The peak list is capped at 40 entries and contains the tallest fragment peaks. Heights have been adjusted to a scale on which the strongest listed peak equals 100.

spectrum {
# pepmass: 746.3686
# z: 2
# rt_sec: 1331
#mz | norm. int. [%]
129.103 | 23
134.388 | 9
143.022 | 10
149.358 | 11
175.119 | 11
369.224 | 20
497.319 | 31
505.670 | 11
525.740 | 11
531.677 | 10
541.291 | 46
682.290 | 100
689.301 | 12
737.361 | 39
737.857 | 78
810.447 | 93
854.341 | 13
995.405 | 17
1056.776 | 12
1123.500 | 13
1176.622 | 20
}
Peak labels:
175.119 → y1
369.224 → y3
497.319 → y4
541.291 → y9²⁺
682.290 → b6
737.361 → p-H2O²⁺
737.857 → p-NH3²⁺
810.447 → y7
First choice: GTHDRDPSEKPPR (90%)
Modified residues: none; Formula: C61H98N22O22; Theoretical neutral mass: 1490.7226 Da; Precursor mass error: +0.0 ppm; Matched intensity: 71%; Cleavages seen: 5 of 12; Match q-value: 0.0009; Organism: Homo sapiens; Measured neutral mass: 1490.723 Da; Order not fixed by the main ion series: G1-D4, R5-D6, P7-E9

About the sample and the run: Species listed for the study: Homo sapiens and Mus musculus. The protease here was trypsin. Acquisition was done on Q Exactive.